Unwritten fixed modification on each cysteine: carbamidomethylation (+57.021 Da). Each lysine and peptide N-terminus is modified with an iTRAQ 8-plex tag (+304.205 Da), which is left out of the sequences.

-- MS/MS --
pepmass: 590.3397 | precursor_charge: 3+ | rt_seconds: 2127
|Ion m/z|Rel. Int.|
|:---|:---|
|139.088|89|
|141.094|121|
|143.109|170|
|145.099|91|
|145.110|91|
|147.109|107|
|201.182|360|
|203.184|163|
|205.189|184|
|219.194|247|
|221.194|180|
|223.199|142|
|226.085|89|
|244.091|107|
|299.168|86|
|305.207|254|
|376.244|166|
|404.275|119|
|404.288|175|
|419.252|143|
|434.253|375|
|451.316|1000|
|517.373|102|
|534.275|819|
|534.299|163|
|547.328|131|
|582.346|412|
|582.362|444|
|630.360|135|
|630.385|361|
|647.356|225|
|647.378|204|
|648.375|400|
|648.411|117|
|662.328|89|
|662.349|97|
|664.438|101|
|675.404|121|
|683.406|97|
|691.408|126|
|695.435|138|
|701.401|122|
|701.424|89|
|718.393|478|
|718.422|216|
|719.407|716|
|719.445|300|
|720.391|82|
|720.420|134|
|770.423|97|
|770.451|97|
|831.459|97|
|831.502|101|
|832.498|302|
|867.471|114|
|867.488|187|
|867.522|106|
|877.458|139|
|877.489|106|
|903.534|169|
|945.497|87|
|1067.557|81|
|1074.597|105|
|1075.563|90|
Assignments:
| m/z | ion |
|---|---|
| 451.316 | y(1) |
| 582.362 | y(2) |
| 695.435 | y(3) |
| 419.252 | b(1) |
| 534.275 | b(2) |
| 647.356 | b(3) |
| 718.393 | b(4) |
| 831.502 | b(5) |
| 299.168 | int. AIN |
| 305.207 | whole tag |
Best candidate: NDIAINELMK
Chance of being right: 99%
Elemental formula: C63[13C]14H133N19[15N]2O23S
Share of listed intensity explained: 29%
Protein: MPN domain-containing protein (PSMD7, A0ABI7WB74)
Location: 104-113
Order not fixed by the main ion series: N6-E7

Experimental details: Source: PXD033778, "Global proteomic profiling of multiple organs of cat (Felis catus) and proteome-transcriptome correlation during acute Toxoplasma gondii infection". Sampled organism(s): Felis catus. Recorded for this sample: time: 7 days post-infection. Digestion of the proteins employed trypsin. Measurements were performed with TripleTOF 5600 as the instrument.